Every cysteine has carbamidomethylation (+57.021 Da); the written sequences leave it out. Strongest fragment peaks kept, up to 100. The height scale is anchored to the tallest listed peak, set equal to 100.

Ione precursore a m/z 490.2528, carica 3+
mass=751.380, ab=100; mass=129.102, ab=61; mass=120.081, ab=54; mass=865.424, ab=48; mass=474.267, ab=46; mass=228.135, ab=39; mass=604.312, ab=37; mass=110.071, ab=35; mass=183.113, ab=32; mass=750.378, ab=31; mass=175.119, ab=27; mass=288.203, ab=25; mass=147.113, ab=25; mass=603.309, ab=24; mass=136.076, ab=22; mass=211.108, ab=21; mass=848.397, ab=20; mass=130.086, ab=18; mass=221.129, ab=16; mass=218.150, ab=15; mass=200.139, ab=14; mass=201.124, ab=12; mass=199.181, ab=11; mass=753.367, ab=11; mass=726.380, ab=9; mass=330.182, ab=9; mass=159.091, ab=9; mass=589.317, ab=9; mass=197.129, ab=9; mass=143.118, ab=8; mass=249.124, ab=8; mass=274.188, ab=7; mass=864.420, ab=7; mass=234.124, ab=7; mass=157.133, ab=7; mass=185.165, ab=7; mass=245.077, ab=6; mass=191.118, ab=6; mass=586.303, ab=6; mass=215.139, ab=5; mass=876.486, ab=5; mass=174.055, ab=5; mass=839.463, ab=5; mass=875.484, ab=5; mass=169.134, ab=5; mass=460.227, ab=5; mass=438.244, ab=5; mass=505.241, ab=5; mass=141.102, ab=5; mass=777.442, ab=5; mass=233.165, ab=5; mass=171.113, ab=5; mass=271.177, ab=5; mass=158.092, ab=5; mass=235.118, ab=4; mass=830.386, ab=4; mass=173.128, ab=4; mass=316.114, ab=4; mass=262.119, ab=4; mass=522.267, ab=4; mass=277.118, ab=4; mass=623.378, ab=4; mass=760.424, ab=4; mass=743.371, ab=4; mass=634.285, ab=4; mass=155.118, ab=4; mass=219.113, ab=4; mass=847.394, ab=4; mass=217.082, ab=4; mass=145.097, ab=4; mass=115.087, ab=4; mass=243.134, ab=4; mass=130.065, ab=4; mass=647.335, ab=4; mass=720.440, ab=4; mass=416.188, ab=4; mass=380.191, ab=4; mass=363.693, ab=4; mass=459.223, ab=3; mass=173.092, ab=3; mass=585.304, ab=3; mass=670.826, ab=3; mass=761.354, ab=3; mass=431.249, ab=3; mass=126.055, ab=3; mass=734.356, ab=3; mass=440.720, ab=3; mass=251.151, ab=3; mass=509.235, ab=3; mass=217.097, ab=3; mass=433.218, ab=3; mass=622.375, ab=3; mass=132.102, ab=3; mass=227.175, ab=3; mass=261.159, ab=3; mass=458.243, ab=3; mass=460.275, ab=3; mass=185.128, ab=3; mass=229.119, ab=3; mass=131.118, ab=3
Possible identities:
* KDEAWLHELEAK	very high, 99%
Modified residues: none; Elemental formula: C66H101N17O21; Precursor error: +0.5 ppm; Intensity explained: 25%; Cleavages seen: 7 of 11; Residues whose order the peaks leave open: D2-W5, L9-E10
Ions assigned: y1-H2O = 129.102; y10-H2O 2+ = 604.312; imm(H) = 110.071; y1 = 147.113; y1-NH3 = 130.086; y2 = 218.150; y2-H2O = 200.139; y2-NH3 = 201.124; y6 = 726.380; imm(W) = 159.091; y5 = 589.317; y7 = 839.463; b8 2+ = 505.241; b6 = 743.371; y6 2+ = 363.693; y11 2+ = 670.826; b7 2+ = 440.720; y4 = 460.275

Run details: Digestion of the proteins employed trypsin. The instrument was Orbitrap Exploris 480, and the fragmentation method was HCD.